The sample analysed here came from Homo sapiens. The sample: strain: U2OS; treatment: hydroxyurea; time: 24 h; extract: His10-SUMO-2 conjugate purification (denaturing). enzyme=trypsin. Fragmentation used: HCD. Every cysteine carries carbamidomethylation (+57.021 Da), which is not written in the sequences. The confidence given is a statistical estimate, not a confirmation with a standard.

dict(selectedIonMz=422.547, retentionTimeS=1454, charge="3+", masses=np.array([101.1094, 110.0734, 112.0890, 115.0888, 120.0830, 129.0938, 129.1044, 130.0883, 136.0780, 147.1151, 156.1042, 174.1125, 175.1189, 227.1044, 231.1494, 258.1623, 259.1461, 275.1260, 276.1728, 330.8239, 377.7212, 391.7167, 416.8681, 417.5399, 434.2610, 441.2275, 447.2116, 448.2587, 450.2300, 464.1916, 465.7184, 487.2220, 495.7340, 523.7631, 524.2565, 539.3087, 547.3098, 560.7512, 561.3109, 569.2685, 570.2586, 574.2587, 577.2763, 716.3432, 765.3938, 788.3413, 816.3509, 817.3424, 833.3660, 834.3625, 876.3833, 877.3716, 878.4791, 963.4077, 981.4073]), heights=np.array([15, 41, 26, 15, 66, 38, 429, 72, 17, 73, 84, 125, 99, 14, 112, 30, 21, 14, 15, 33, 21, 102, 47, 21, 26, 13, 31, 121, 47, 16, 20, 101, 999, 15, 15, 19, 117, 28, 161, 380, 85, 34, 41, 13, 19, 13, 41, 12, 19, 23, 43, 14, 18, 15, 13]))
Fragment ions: 175.1189: y1+ +R; 464.1916: y3+ +CE; 577.2763: y4+ +L; 447.2116: y6++ +CR; 495.7340: y7++ +P; 330.8239: y7+++; 569.2685: y8++ +F; 276.1728: b2+ +KF; 876.3833: y6-NH3+; 487.2220: y7-NH3++; 560.7512: y8-NH3++; 258.1623: b2-H2O+; 259.1461: b2-NH3+; 416.8681: prec-NH3+++; 816.3509: internal-PCRLCE; 120.0830: immonium F
Peptide call: KFPCRLCER
Match probability: 0.99
Theoretical neutral mass: 1264.6169 Da
Explained intensity: 49%
Protein: Zinc finger protein 687 (ZNF687, Q8N1G0)
Taxon: Homo sapiens
Precursor neutral mass: 1264.619 Da
Order not shown by the fragments: C4-R5, C7-E8